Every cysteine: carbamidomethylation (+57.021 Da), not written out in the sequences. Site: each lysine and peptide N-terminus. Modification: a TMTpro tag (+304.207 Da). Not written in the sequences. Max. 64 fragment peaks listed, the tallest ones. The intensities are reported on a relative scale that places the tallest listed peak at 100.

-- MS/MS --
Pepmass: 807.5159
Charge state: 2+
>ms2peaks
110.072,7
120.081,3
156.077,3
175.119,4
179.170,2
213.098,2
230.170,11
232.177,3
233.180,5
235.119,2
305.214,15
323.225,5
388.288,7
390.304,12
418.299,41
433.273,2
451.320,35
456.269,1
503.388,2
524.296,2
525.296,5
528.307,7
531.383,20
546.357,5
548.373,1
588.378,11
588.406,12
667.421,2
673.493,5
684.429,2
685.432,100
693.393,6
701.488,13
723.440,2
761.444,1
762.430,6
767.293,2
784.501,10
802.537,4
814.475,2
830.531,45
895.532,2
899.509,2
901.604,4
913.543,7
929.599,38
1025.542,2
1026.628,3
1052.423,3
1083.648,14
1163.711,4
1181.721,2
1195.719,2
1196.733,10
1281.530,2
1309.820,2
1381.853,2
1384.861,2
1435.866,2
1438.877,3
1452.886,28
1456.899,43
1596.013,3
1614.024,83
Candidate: LIGIEVPHK (99%)
Modified residues: only the fixed ones
Chemical formula: C63[13C]14H130N14[15N]4O18
Share of listed intensity explained: 73%
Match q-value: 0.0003
Peak annotations:
* 685.432 = y3+
* 1614.024 = p+
* 830.531 = b5+
* 418.299 = b1+
* 929.599 = b6+
* 451.320 = y1+
* 531.383 = b2+
* 305.214 = whole tag
* 1083.648 = y7+
* 701.488 = b4+
* 588.406 = b3+
* 390.304 = a1+
* 588.378 = y2+
* 784.501 = y4+
* 1196.733 = y8+
* 913.543 = y5+
* 110.072 = imm H
* 673.493 = a4+
* 901.604 = a6+
* 1163.711 = b8+
* 802.537 = a5+
* 1026.628 = y6+
* 895.532 = y5-H2O+
* 503.388 = a2+
* 235.119 = int. PH
* 667.421 = y3-H2O+

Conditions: Sample origin: Python bivittatus. Conditions of this sample: material: heart ventricle tissue; mixed: pooled feeding timepoints (TMT multiplex). The proteins underwent trypsin digestion. MS/MS acquired on Q Exactive HF-X. Fragment peaks have been charge-reduced to 1+ wherever their charge could be determined.